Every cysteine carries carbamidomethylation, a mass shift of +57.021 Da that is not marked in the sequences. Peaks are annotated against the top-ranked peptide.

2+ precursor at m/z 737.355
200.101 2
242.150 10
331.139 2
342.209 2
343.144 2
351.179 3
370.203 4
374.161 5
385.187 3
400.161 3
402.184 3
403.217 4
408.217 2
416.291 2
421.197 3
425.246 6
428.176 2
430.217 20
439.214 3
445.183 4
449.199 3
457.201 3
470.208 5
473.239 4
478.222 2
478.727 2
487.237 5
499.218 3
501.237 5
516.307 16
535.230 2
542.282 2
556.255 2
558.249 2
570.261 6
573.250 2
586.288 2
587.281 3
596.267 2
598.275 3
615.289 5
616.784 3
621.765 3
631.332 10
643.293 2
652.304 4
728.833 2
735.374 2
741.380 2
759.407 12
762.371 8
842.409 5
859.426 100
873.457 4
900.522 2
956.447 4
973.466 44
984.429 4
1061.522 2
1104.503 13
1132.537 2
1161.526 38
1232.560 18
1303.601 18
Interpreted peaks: y3 516.307; y4 631.332; y5 762.371; y6 859.426; y6++ 430.217; y7 973.466; y7++ 487.237; y8 1104.503; y9 1161.526; y10 1232.560; y10++ 616.784; y11 1303.601; y11++ 652.304; b3 242.150; b5 370.203; b6 501.237; b7 615.289; y6-NH3 842.409; y7-NH3 956.447; y7-NH3++ 478.727; y11-H2O++ 643.293; a5 342.209; precursor-NH3++ 728.833; internal AAG 200.101; internal AAGM 331.139; internal GMNP 400.161
Putative peptide: AVAAGMNPMDLK(+100.02)R (confidence 90%)
Formula: C61H104N18O20S2 | Monoisotopic mass: 1472.7116 Da | Neutral mass: 1472.695 Da | Residues whose order the peaks leave open: A1-V2, L11-R13

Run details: The twelve runs share the code Eco41 and fall into three coded groups (A, C, D), four runs each. The digest was prepared with trypsin.